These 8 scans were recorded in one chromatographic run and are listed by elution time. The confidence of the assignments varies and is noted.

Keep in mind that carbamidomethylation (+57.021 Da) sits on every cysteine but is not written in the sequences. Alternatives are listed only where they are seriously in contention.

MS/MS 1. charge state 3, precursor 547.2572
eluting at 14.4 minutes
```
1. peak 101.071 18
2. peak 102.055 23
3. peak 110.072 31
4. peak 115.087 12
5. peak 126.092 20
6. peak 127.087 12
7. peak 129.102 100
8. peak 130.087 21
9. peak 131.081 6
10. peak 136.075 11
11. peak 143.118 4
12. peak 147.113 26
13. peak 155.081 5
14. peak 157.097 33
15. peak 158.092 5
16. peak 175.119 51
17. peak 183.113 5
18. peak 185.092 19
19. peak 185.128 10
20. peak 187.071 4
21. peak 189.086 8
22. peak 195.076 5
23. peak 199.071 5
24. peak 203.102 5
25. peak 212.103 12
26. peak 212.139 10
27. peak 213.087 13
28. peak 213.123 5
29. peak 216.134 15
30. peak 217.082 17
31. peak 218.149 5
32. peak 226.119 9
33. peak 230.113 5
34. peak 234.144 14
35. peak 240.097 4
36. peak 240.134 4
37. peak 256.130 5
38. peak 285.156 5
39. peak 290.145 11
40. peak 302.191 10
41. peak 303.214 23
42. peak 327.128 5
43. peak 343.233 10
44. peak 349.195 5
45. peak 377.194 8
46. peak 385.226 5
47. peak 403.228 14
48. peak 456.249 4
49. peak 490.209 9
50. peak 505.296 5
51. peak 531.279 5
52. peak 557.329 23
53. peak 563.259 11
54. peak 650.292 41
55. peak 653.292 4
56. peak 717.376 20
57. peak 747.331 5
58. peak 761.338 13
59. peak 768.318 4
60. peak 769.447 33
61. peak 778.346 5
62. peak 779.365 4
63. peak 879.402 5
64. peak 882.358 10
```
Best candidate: SKSEVTETQSCLDR
Probability correct: 0.99
Calculated mass: 1638.7519 Da; Backbone bonds with an ion: 9 of 13; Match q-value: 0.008; Protein: Alpha-type protein kinase domain-containing protein (PHATRDRAFT_34488, B7FW65); Residues the ladder does not order: S1-K2, S3-V5, T6-E7
What each peak is:
```
1. peak 101.071 18 imm. Q
2. peak 102.055 23 imm. E
3. peak 110.072 31 unknown
4. peak 115.087 12 unknown
5. peak 126.092 20 unknown
6. peak 127.087 12 unknown
7. peak 129.102 100 unknown
8. peak 130.087 21 unknown
9. peak 131.081 6 unknown
10. peak 136.075 11 unknown
11. peak 143.118 4 unknown
12. peak 147.113 26 unknown
13. peak 155.081 5 unknown
14. peak 157.097 33 unknown
15. peak 158.092 5 y1-17
16. peak 175.119 51 y1
17. peak 183.113 5 unknown
18. peak 185.092 19 unknown
19. peak 185.128 10 unknown
20. peak 187.071 4 unknown
21. peak 189.086 8 unknown
22. peak 195.076 5 unknown
23. peak 199.071 5 unknown
24. peak 203.102 5 unknown
25. peak 212.103 12 unknown
26. peak 212.139 10 unknown
27. peak 213.087 13 unknown
28. peak 213.123 5 unknown
29. peak 216.134 15 b2
30. peak 217.082 17 unknown
31. peak 218.149 5 unknown
32. peak 226.119 9 unknown
33. peak 230.113 5 unknown
34. peak 234.144 14 unknown
35. peak 240.097 4 unknown
36. peak 240.134 4 unknown
37. peak 256.130 5 unknown
38. peak 285.156 5 b3-18
39. peak 290.145 11 y2
40. peak 302.191 10 unknown
41. peak 303.214 23 unknown
42. peak 327.128 5 unknown
43. peak 343.233 10 unknown
44. peak 349.195 5 unknown
45. peak 377.194 8 unknown
46. peak 385.226 5 unknown
47. peak 403.228 14 y3
48. peak 456.249 4 unknown
49. peak 490.209 9 unknown
50. peak 505.296 5 unknown
51. peak 531.279 5 b5
52. peak 557.329 23 unknown
53. peak 563.259 11 y4
54. peak 650.292 41 y5
55. peak 653.292 4 unknown
56. peak 717.376 20 unknown
57. peak 747.331 5 unknown
58. peak 761.338 13 unknown
59. peak 768.318 4 unknown
60. peak 769.447 33 unknown
61. peak 778.346 5 y6
62. peak 779.365 4 unknown
63. peak 879.402 5 y7
64. peak 882.358 10 unknown
```

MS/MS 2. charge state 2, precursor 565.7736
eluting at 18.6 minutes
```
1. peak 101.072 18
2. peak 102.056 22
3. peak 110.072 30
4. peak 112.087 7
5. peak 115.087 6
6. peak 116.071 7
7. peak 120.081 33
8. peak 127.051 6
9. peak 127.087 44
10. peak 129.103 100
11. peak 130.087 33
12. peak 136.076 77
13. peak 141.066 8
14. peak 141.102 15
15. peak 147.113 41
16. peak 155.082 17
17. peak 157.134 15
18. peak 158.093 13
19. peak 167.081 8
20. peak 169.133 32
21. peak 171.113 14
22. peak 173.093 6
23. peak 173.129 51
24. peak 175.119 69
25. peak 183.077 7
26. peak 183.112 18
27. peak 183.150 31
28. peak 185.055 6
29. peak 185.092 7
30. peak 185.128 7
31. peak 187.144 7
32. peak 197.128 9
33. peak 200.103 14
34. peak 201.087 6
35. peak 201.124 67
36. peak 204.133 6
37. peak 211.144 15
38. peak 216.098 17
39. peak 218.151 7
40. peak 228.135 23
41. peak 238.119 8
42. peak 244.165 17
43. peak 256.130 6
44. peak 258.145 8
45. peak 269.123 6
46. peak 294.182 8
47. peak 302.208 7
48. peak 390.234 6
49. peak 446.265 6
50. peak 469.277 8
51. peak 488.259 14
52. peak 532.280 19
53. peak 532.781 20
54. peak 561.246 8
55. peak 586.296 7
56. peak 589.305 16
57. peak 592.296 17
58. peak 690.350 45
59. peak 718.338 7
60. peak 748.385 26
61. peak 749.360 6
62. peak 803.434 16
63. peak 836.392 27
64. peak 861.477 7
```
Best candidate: DDPLTTAQNR
Probability correct: 0.85
Calculated mass: 1129.5364 Da; Backbone bonds with an ion: 5 of 9; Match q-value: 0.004; Protein: Uncharacterized protein (PHATRDRAFT_49328, B7GA84); Residues the ladder does not order: D1-P3, A7-N9
What each peak is:
```
1. peak 101.072 18 imm. Q
2. peak 102.056 22 unknown
3. peak 110.072 30 unknown
4. peak 112.087 7 imm. R-17
5. peak 115.087 6 unknown
6. peak 116.071 7 unknown
7. peak 120.081 33 unknown
8. peak 127.051 6 unknown
9. peak 127.087 44 unknown
10. peak 129.103 100 unknown
11. peak 130.087 33 unknown
12. peak 136.076 77 unknown
13. peak 141.066 8 unknown
14. peak 141.102 15 unknown
15. peak 147.113 41 unknown
16. peak 155.082 17 unknown
17. peak 157.134 15 unknown
18. peak 158.093 13 y1-17
19. peak 167.081 8 unknown
20. peak 169.133 32 unknown
21. peak 171.113 14 unknown
22. peak 173.093 6 unknown
23. peak 173.129 51 unknown
24. peak 175.119 69 y1
25. peak 183.077 7 unknown
26. peak 183.112 18 unknown
27. peak 183.150 31 unknown
28. peak 185.055 6 unknown
29. peak 185.092 7 unknown
30. peak 185.128 7 unknown
31. peak 187.144 7 unknown
32. peak 197.128 9 unknown
33. peak 200.103 14 unknown
34. peak 201.087 6 unknown
35. peak 201.124 67 unknown
36. peak 204.133 6 unknown
37. peak 211.144 15 unknown
38. peak 216.098 17 unknown
39. peak 218.151 7 unknown
40. peak 228.135 23 unknown
41. peak 238.119 8 unknown
42. peak 244.165 17 unknown
43. peak 256.130 6 unknown
44. peak 258.145 8 unknown
45. peak 269.123 6 unknown
46. peak 294.182 8 unknown
47. peak 302.208 7 unknown
48. peak 390.234 6 unknown
49. peak 446.265 6 unknown
50. peak 469.277 8 unknown
51. peak 488.259 14 y4
52. peak 532.280 19 unknown
53. peak 532.781 20 unknown
54. peak 561.246 8 unknown
55. peak 586.296 7 unknown
56. peak 589.305 16 y5
57. peak 592.296 17 unknown
58. peak 690.350 45 y6
59. peak 718.338 7 unknown
60. peak 748.385 26 unknown
61. peak 749.360 6 unknown
62. peak 803.434 16 y7
63. peak 836.392 27 unknown
64. peak 861.477 7 unknown
```

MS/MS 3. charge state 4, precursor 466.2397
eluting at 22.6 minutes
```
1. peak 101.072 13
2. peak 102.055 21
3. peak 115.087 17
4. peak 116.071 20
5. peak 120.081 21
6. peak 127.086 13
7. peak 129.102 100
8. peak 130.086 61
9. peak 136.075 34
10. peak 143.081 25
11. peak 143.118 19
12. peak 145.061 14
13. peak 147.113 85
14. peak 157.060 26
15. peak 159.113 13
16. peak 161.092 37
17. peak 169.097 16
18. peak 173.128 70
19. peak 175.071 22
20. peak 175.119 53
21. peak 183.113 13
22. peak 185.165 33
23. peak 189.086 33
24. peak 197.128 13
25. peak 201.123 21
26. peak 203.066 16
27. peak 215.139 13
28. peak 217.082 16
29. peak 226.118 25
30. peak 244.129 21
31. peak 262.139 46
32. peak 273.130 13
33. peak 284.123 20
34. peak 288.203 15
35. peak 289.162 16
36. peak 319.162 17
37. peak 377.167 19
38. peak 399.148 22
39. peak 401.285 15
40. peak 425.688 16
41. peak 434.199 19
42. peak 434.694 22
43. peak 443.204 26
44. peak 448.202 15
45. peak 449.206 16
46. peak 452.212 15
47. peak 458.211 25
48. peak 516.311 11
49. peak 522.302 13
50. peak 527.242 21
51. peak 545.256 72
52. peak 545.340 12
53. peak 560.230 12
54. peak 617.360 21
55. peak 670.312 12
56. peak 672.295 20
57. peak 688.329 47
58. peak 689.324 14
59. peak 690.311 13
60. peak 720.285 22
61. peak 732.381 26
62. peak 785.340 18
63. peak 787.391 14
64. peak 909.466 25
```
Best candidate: TSISSEEVKDKIPADDK
Probability correct: 0.90
Calculated mass: 1860.9317 Da; Backbone bonds with an ion: 6 of 16; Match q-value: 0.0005; Protein: Protein heat shock protein Hsp70 (HSP70A, B7FQ84); Residues the ladder does not order: T1-S2, I3-I12
What each peak is:
```
1. peak 101.072 13 unknown
2. peak 102.055 21 imm. E
3. peak 115.087 17 unknown
4. peak 116.071 20 unknown
5. peak 120.081 21 unknown
6. peak 127.086 13 unknown
7. peak 129.102 100 y1-18
8. peak 130.086 61 y1-17
9. peak 136.075 34 unknown
10. peak 143.081 25 unknown
11. peak 143.118 19 unknown
12. peak 145.061 14 unknown
13. peak 147.113 85 y1
14. peak 157.060 26 unknown
15. peak 159.113 13 unknown
16. peak 161.092 37 a2
17. peak 169.097 16 unknown
18. peak 173.128 70 unknown
19. peak 175.071 22 unknown
20. peak 175.119 53 unknown
21. peak 183.113 13 unknown
22. peak 185.165 33 unknown
23. peak 189.086 33 b2
24. peak 197.128 13 unknown
25. peak 201.123 21 unknown
26. peak 203.066 16 unknown
27. peak 215.139 13 unknown
28. peak 217.082 16 unknown
29. peak 226.118 25 unknown
30. peak 244.129 21 y2-18
31. peak 262.139 46 y2
32. peak 273.130 13 y5^2+
33. peak 284.123 20 PAD internal
34. peak 288.203 15 unknown
35. peak 289.162 16 unknown
36. peak 319.162 17 unknown
37. peak 377.167 19 y3
38. peak 399.148 22 PADD internal
39. peak 401.285 15 unknown
40. peak 425.688 16 unknown
41. peak 434.199 19 unknown
42. peak 434.694 22 unknown
43. peak 443.204 26 unknown
44. peak 448.202 15 y4
45. peak 449.206 16 unknown
46. peak 452.212 15 unknown
47. peak 458.211 25 unknown
48. peak 516.311 11 unknown
49. peak 522.302 13 unknown
50. peak 527.242 21 y5-18
51. peak 545.256 72 y5
52. peak 545.340 12 unknown
53. peak 560.230 12 unknown
54. peak 617.360 21 unknown
55. peak 670.312 12 unknown
56. peak 672.295 20 unknown
57. peak 688.329 47 unknown
58. peak 689.324 14 unknown
59. peak 690.311 13 unknown
60. peak 720.285 22 unknown
61. peak 732.381 26 unknown
62. peak 785.340 18 unknown
63. peak 787.391 14 unknown
64. peak 909.466 25 unknown
```

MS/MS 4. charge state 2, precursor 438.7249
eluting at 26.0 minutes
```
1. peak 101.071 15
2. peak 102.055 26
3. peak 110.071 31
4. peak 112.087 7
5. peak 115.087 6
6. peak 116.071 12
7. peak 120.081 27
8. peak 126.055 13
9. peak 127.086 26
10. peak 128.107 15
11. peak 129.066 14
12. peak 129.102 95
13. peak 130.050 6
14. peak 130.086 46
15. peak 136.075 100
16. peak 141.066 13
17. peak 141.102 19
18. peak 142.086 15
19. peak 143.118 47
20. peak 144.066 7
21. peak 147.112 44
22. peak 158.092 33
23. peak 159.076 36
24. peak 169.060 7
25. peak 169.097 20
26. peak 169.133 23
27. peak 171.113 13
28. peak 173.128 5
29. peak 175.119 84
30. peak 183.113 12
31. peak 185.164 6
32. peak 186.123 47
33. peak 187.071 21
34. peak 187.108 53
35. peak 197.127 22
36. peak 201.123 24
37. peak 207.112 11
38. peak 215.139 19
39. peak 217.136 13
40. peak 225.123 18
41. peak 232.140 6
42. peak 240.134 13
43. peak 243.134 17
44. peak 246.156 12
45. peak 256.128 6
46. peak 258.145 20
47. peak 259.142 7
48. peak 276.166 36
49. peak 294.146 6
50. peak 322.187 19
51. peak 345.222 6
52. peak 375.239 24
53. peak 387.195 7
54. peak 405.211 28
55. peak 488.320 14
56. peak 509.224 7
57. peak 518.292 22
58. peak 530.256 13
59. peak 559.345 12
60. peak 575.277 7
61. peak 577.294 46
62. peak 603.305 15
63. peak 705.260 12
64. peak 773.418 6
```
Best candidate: DAISDSLR
Probability correct: 0.35
Close rivals: SIADDSIR (confidence 0.10)
What each peak is (best match):
```
1. peak 101.071 15 unknown
2. peak 102.055 26 unknown
3. peak 110.071 31 unknown
4. peak 112.087 7 imm. R-17
5. peak 115.087 6 unknown
6. peak 116.071 12 unknown
7. peak 120.081 27 unknown
8. peak 126.055 13 unknown
9. peak 127.086 26 unknown
10. peak 128.107 15 unknown
11. peak 129.066 14 unknown
12. peak 129.102 95 unknown
13. peak 130.050 6 unknown
14. peak 130.086 46 unknown
15. peak 136.075 100 unknown
16. peak 141.066 13 unknown
17. peak 141.102 19 unknown
18. peak 142.086 15 unknown
19. peak 143.118 47 unknown
20. peak 144.066 7 unknown
21. peak 147.112 44 unknown
22. peak 158.092 33 y1-17
23. peak 159.076 36 a2
24. peak 169.060 7 b2-18
25. peak 169.097 20 unknown
26. peak 169.133 23 unknown
27. peak 171.113 13 unknown
28. peak 173.128 5 unknown
29. peak 175.119 84 y1
30. peak 183.113 12 unknown
31. peak 185.164 6 unknown
32. peak 186.123 47 unknown
33. peak 187.071 21 b2
34. peak 187.108 53 unknown
35. peak 197.127 22 unknown
36. peak 201.123 24 unknown
37. peak 207.112 11 unknown
38. peak 215.139 19 unknown
39. peak 217.136 13 unknown
40. peak 225.123 18 unknown
41. peak 232.140 6 unknown
42. peak 240.134 13 unknown
43. peak 243.134 17 unknown
44. peak 246.156 12 unknown
45. peak 256.128 6 unknown
46. peak 258.145 20 unknown
47. peak 259.142 7 unknown
48. peak 276.166 36 unknown
49. peak 294.146 6 unknown
50. peak 322.187 19 unknown
51. peak 345.222 6 unknown
52. peak 375.239 24 y3
53. peak 387.195 7 unknown
54. peak 405.211 28 unknown
55. peak 488.320 14 unknown
56. peak 509.224 7 unknown
57. peak 518.292 22 unknown
58. peak 530.256 13 unknown
59. peak 559.345 12 unknown
60. peak 575.277 7 unknown
61. peak 577.294 46 y5
62. peak 603.305 15 unknown
63. peak 705.260 12 unknown
64. peak 773.418 6 unknown
```

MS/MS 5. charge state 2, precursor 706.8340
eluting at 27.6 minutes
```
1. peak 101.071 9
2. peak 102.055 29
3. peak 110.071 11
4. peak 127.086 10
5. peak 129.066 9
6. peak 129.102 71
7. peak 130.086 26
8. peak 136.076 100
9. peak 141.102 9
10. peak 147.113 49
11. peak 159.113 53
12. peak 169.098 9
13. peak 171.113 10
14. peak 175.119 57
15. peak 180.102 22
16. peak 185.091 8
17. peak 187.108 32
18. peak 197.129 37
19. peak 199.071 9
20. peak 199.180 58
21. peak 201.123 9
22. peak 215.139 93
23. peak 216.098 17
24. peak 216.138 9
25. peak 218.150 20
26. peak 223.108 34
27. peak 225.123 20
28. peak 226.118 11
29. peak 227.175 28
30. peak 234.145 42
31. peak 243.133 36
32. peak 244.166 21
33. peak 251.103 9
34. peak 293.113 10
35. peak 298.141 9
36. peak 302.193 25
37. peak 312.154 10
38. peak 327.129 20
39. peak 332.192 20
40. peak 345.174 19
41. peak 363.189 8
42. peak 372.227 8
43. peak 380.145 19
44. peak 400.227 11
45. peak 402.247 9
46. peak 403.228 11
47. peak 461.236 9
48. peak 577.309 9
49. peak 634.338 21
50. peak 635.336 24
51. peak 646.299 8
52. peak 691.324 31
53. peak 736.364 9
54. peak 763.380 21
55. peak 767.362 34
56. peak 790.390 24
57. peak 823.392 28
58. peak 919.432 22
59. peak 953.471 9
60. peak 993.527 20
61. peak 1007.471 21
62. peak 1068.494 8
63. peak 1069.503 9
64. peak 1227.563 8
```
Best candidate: ELSYEVTEENAK selected as M+1
Probability correct: 0.90
Calculated mass: 1410.6515 Da; Backbone bonds with an ion: 8 of 11; Residues the ladder does not order: E1-L2, S3-Y4, T7-E8
What each peak is:
```
1. peak 101.071 9 unknown
2. peak 102.055 29 a1
3. peak 110.071 11 unknown
4. peak 127.086 10 unknown
5. peak 129.066 9 unknown
6. peak 129.102 71 y1-18
7. peak 130.086 26 y1-17
8. peak 136.076 100 imm. Y
9. peak 141.102 9 unknown
10. peak 147.113 49 y1
11. peak 159.113 53 unknown
12. peak 169.098 9 unknown
13. peak 171.113 10 unknown
14. peak 175.119 57 unknown
15. peak 180.102 22 unknown
16. peak 185.091 8 unknown
17. peak 187.108 32 unknown
18. peak 197.129 37 unknown
19. peak 199.071 9 unknown
20. peak 199.180 58 unknown
21. peak 201.123 9 y2-17
22. peak 215.139 93 a2
23. peak 216.098 17 unknown
24. peak 216.138 9 unknown
25. peak 218.150 20 y2
26. peak 223.108 34 unknown
27. peak 225.123 20 b2-18
28. peak 226.118 11 unknown
29. peak 227.175 28 unknown
30. peak 234.145 42 unknown
31. peak 243.133 36 b2
32. peak 244.166 21 unknown
33. peak 251.103 9 unknown
34. peak 293.113 10 unknown
35. peak 298.141 9 unknown
36. peak 302.193 25 unknown
37. peak 312.154 10 b3-18
38. peak 327.129 20 unknown
39. peak 332.192 20 y3
40. peak 345.174 19 unknown
41. peak 363.189 8 unknown
42. peak 372.227 8 unknown
43. peak 380.145 19 SYE internal
44. peak 400.227 11 unknown
45. peak 402.247 9 unknown
46. peak 403.228 11 unknown
47. peak 461.236 9 y4
48. peak 577.309 9 unknown
49. peak 634.338 21 unknown
50. peak 635.336 24 unknown
51. peak 646.299 8 unknown
52. peak 691.324 31 y6
53. peak 736.364 9 unknown
54. peak 763.380 21 unknown
55. peak 767.362 34 unknown
56. peak 790.390 24 y7
57. peak 823.392 28 unknown
58. peak 919.432 22 y8
59. peak 953.471 9 unknown
60. peak 993.527 20 unknown
61. peak 1007.471 21 unknown
62. peak 1068.494 8 unknown
63. peak 1069.503 9 unknown
64. peak 1227.563 8 unknown
```

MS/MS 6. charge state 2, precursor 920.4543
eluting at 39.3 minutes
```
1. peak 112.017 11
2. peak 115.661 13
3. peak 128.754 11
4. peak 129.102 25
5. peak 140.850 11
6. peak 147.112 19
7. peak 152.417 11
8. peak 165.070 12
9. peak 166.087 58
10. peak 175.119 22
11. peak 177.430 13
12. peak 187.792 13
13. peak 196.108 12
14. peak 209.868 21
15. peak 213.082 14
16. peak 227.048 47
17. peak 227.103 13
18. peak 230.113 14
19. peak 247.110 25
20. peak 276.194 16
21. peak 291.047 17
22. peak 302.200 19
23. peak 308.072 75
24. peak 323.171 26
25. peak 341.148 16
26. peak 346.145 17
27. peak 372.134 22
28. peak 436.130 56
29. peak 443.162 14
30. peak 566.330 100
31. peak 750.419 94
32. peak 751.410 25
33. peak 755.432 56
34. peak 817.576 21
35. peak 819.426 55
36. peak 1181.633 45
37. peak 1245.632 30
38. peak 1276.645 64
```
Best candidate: VM[+15.9949]LGM[+15.9949]PDQSVPSPPQPK
Probability correct: 0.75
What each peak is:
```
1. peak 112.017 11 unknown
2. peak 115.661 13 unknown
3. peak 128.754 11 unknown
4. peak 129.102 25 y1-18
5. peak 140.850 11 unknown
6. peak 147.112 19 y1
7. peak 152.417 11 unknown
8. peak 165.070 12 unknown
9. peak 166.087 58 unknown
10. peak 175.119 22 unknown
11. peak 177.430 13 unknown
12. peak 187.792 13 unknown
13. peak 196.108 12 unknown
14. peak 209.868 21 unknown
15. peak 213.082 14 unknown
16. peak 227.048 47 unknown
17. peak 227.103 13 unknown
18. peak 230.113 14 unknown
19. peak 247.110 25 b2
20. peak 276.194 16 unknown
21. peak 291.047 17 unknown
22. peak 302.200 19 unknown
23. peak 308.072 75 unknown
24. peak 323.171 26 PPQ internal
25. peak 341.148 16 unknown
26. peak 346.145 17 unknown
27. peak 372.134 22 unknown
28. peak 436.130 56 unknown
29. peak 443.162 14 unknown
30. peak 566.330 100 y5
31. peak 750.419 94 y7
32. peak 751.410 25 unknown
33. peak 755.432 56 unknown
34. peak 817.576 21 unknown
35. peak 819.426 55 unknown
36. peak 1181.633 45 unknown
37. peak 1245.632 30 unknown
38. peak 1276.645 64 y12
```

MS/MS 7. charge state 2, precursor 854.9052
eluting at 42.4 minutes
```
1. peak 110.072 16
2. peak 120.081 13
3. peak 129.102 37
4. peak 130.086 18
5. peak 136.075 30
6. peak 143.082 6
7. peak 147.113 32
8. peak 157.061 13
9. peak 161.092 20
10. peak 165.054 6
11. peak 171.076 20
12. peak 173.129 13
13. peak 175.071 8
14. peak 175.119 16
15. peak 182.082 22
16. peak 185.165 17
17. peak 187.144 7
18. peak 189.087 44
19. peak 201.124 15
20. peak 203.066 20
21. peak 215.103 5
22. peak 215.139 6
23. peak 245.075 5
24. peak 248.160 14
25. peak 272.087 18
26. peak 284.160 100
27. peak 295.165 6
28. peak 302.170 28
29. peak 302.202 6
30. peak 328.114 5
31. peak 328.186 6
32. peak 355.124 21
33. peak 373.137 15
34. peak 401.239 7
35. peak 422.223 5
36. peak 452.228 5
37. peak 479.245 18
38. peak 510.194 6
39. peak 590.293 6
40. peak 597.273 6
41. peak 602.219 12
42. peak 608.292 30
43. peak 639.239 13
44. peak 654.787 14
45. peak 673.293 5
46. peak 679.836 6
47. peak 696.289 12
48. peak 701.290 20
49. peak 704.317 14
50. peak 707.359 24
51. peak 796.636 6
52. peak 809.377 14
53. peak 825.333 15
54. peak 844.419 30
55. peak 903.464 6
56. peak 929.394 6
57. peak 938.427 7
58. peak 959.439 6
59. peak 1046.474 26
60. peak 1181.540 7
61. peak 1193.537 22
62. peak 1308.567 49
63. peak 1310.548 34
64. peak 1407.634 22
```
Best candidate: TSIVDFSDHVEGSSTK
Probability correct: 0.99
Calculated mass: 1707.7952 Da; Backbone bonds with an ion: 13 of 15; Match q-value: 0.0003; Protein: Uncharacterized protein (PTTT1_LOCUS53804, A0A8J9U042); Residues the ladder does not order: T1-S2
What each peak is:
```
1. peak 110.072 16 imm. H
2. peak 120.081 13 imm. F
3. peak 129.102 37 y1-18
4. peak 130.086 18 y1-17
5. peak 136.075 30 unknown
6. peak 143.082 6 unknown
7. peak 147.113 32 y1
8. peak 157.061 13 SS-18 internal
9. peak 161.092 20 a2
10. peak 165.054 6 unknown
11. peak 171.076 20 b2-18
12. peak 173.129 13 SI-28 internal
13. peak 175.071 8 SS internal
14. peak 175.119 16 unknown
15. peak 182.082 22 unknown
16. peak 185.165 17 unknown
17. peak 187.144 7 unknown
18. peak 189.087 44 b2
19. peak 201.124 15 SI internal
20. peak 203.066 20 SD internal
21. peak 215.103 5 VD internal
22. peak 215.139 6 unknown
23. peak 245.075 5 unknown
24. peak 248.160 14 y2
25. peak 272.087 18 unknown
26. peak 284.160 100 b3-18
27. peak 295.165 6 unknown
28. peak 302.170 28 b3
29. peak 302.202 6 unknown
30. peak 328.114 5 unknown
31. peak 328.186 6 IVD internal
32. peak 355.124 21 unknown
33. peak 373.137 15 unknown
34. peak 401.239 7 b4
35. peak 422.223 5 y4
36. peak 452.228 5 unknown
37. peak 479.245 18 y5
38. peak 510.194 6 unknown
39. peak 590.293 6 unknown
40. peak 597.273 6 y11^2+
41. peak 602.219 12 unknown
42. peak 608.292 30 y6
43. peak 639.239 13 unknown
44. peak 654.787 14 y12^2+
45. peak 673.293 5 unknown
46. peak 679.836 6 unknown
47. peak 696.289 12 unknown
48. peak 701.290 20 unknown
49. peak 704.317 14 y13^2+
50. peak 707.359 24 y7
51. peak 796.636 6 unknown
52. peak 809.377 14 unknown
53. peak 825.333 15 unknown
54. peak 844.419 30 y8
55. peak 903.464 6 unknown
56. peak 929.394 6 unknown
57. peak 938.427 7 unknown
58. peak 959.439 6 y9
59. peak 1046.474 26 y10
60. peak 1181.540 7 unknown
61. peak 1193.537 22 y11
62. peak 1308.567 49 y12
63. peak 1310.548 34 unknown
64. peak 1407.634 22 y13
```

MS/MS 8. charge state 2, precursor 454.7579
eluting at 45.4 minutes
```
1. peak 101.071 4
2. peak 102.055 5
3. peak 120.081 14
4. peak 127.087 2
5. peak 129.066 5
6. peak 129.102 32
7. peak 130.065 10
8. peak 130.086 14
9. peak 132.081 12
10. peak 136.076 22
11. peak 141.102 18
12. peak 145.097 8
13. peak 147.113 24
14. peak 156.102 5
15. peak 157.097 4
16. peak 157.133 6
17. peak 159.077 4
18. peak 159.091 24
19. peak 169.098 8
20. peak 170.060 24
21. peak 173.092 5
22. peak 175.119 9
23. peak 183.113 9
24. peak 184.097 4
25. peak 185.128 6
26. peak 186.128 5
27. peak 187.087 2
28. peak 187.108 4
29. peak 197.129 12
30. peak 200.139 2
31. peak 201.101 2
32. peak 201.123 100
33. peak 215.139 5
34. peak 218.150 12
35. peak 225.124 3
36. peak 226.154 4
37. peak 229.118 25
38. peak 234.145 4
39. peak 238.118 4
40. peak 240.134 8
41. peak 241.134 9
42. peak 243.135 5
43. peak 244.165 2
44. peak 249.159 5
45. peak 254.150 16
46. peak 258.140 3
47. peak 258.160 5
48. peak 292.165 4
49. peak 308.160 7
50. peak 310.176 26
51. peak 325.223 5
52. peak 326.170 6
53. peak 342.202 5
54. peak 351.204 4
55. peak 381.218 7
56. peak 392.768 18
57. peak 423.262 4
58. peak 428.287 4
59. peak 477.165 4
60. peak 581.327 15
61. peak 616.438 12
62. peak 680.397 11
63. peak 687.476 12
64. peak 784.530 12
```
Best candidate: DLVGTIYK
Probability correct: 0.80
What each peak is:
```
1. peak 101.071 4 unknown
2. peak 102.055 5 unknown
3. peak 120.081 14 unknown
4. peak 127.087 2 unknown
5. peak 129.066 5 unknown
6. peak 129.102 32 y1-18
7. peak 130.065 10 unknown
8. peak 130.086 14 y1-17
9. peak 132.081 12 unknown
10. peak 136.076 22 imm. Y
11. peak 141.102 18 unknown
12. peak 145.097 8 unknown
13. peak 147.113 24 y1
14. peak 156.102 5 unknown
15. peak 157.097 4 unknown
16. peak 157.133 6 unknown
17. peak 159.077 4 unknown
18. peak 159.091 24 unknown
19. peak 169.098 8 unknown
20. peak 170.060 24 unknown
21. peak 173.092 5 unknown
22. peak 175.119 9 unknown
23. peak 183.113 9 unknown
24. peak 184.097 4 unknown
25. peak 185.128 6 unknown
26. peak 186.128 5 unknown
27. peak 187.087 2 unknown
28. peak 187.108 4 unknown
29. peak 197.129 12 unknown
30. peak 200.139 2 unknown
31. peak 201.101 2 unknown
32. peak 201.123 100 a2
33. peak 215.139 5 unknown
34. peak 218.150 12 unknown
35. peak 225.124 3 unknown
36. peak 226.154 4 unknown
37. peak 229.118 25 b2
38. peak 234.145 4 unknown
39. peak 238.118 4 unknown
40. peak 240.134 8 unknown
41. peak 241.134 9 unknown
42. peak 243.135 5 unknown
43. peak 244.165 2 unknown
44. peak 249.159 5 unknown
45. peak 254.150 16 unknown
46. peak 258.140 3 unknown
47. peak 258.160 5 unknown
48. peak 292.165 4 y2-18
49. peak 308.160 7 unknown
50. peak 310.176 26 y2
51. peak 325.223 5 unknown
52. peak 326.170 6 unknown
53. peak 342.202 5 unknown
54. peak 351.204 4 unknown
55. peak 381.218 7 unknown
56. peak 392.768 18 unknown
57. peak 423.262 4 y3
58. peak 428.287 4 unknown
59. peak 477.165 4 unknown
60. peak 581.327 15 y5
61. peak 616.438 12 unknown
62. peak 680.397 11 y6
63. peak 687.476 12 unknown
64. peak 784.530 12 unknown
```

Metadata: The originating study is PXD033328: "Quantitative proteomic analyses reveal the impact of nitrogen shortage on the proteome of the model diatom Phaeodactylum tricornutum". Species of origin: Phaeodactylum tricornutum. Recorded for this sample: strain: Pt1 CCMP2561; material: cells; time: 7 days. Protease: trypsin. Instrument: Q Exactive HF; fragmentation: HCD.